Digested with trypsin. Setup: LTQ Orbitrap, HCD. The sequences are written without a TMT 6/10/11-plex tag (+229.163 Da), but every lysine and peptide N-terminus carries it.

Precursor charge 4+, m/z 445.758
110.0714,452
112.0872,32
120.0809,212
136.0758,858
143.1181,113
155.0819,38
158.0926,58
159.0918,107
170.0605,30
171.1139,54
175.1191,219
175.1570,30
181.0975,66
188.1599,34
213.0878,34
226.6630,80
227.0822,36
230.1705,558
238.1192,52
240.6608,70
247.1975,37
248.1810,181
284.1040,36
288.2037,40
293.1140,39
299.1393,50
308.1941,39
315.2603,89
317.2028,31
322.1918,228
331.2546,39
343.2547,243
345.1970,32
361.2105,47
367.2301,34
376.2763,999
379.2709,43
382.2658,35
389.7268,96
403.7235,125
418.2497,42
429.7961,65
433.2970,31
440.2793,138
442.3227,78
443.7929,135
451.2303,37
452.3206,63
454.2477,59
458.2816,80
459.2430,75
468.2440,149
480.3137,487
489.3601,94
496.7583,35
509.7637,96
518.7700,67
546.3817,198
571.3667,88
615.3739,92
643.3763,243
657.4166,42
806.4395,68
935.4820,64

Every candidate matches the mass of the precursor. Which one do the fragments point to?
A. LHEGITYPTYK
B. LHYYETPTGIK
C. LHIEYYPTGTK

Answer: B
How many b and y ions match? 4 for A, 13 for B and 4 for C.

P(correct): 99%
Peak identities: 110.0714 (immonium H); 136.0758 (immonium Y); 143.1181 (internal-GI-CO); 171.1139 (internal-GI); 230.1705 (cleaved tag); 240.6608 (b2++); 293.1140 (internal-YE); 315.2603 (a1); 322.1918 (b3++); 343.2547 (b1); 376.2763 (y1); 403.7235 (b4++); 452.3206 (a2); 459.2430 (b5-H2O++); 468.2440 (b5++); 480.3137 (b2); 489.3601 (y2); 509.7637 (b6-H2O++); 518.7700 (b6++); 546.3817 (y3); 643.3763 (b3); 806.4395 (b4); 935.4820 (b5)